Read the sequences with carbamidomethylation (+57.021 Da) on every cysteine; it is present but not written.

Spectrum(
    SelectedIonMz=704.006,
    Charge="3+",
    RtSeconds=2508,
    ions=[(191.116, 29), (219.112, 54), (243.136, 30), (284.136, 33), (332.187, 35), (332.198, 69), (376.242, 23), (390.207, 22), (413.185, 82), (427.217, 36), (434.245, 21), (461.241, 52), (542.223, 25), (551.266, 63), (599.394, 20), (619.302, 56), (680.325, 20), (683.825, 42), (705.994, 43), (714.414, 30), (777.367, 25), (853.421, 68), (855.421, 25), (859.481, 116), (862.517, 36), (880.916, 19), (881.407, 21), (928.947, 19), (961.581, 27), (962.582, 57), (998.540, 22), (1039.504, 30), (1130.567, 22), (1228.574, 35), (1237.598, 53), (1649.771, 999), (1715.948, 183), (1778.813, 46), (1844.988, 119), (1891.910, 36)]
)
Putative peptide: AFLEPWEPTWPEHDLSR (strong, 90%)
Modifications: none | Monoisotopic mass: 2108.9956 Da | Intensity explained: 64% | Cleavages seen: 8 of 16 | Observed mass: 2108.996 Da
Fragment annotation: 191.116 a2 | 219.112 b2 | 243.136 int LE | 332.198 b3 | 413.185 int EPW | 427.217 y7^2 | 461.241 b4 | 542.223 int EPWE | 619.302 y10^2 | 680.325 y16^3 | 683.825 y11^2 | 853.421 y7 | 880.916 y14-H2O^2 | 881.407 y14-NH3^2 | 1039.504 y8 | 1237.598 y10 | 1649.771 y13 | 1778.813 y14 | 1891.910 y15

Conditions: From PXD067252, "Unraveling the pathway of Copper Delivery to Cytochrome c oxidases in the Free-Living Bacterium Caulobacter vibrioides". The biological source of the sample is Caulobacter vibrioides NA1000. The sample: strain: NA1000; material: whole cells. Proteolytic enzyme: trypsin. MS/MS acquired on timsTOF Pro.